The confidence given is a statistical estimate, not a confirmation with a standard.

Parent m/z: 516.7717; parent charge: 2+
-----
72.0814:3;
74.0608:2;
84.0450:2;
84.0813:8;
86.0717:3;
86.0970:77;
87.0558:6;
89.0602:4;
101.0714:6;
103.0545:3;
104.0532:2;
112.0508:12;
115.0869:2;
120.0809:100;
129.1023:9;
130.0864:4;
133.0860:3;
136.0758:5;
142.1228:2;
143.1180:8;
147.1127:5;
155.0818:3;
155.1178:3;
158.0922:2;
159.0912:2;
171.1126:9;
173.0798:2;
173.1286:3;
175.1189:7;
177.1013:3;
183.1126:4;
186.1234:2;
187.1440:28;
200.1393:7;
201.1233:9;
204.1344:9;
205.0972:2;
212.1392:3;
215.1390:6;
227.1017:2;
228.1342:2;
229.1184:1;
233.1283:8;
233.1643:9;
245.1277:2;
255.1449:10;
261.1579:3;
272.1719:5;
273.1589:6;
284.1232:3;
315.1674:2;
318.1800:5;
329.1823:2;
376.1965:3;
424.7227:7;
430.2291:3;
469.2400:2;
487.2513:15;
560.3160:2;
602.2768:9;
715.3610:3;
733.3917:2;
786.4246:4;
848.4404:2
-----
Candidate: LGFLDGPEGK
Posterior probability: 99%
Calculated mass: 1031.5288 Da
Precursor mass error: +0.1 ppm
Bonds covered: 7 of 9
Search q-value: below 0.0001
From protein: Glycosyl transferase 2 family protein (BG04_3423, A0A0B6AFB4)
Position in protein: 257-266
Precursor neutral mass: 1031.529 Da
Peak labels: {"84.0450": "immonium E-H2O", "84.0813": "immonium K-NH3", "86.0970": "immonium L/I", "120.0809": "immonium F", "129.1023": "y1-H2O", "130.0864": "y1-NH3", "143.1180": "a2", "147.1127": "y1", "155.0818": "int. GP", "171.1126": "b2", "177.1013": "int. GF-CO", "186.1234": "y2-H2O", "201.1233": "int. LD-CO", "204.1344": "y2", "205.0972": "int. GF", "227.1017": "int. PE", "229.1184": "int. LD", "233.1643": "int. FL-CO", "261.1579": "int. FL", "284.1232": "int. GPE", "315.1674": "y3-H2O", "318.1800": "b3", "430.2291": "y4", "469.2400": "y5-H2O", "487.2513": "y5", "602.2768": "y6", "715.3610": "y7"}

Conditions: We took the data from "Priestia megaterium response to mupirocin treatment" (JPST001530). The sample is from Priestia megaterium NBRC 15308 = ATCC 14581. Conditions of this sample: strain: NBRC 15308 (ATCC 14581). Digested with trypsin. Analysis was carried out on Q Exactive.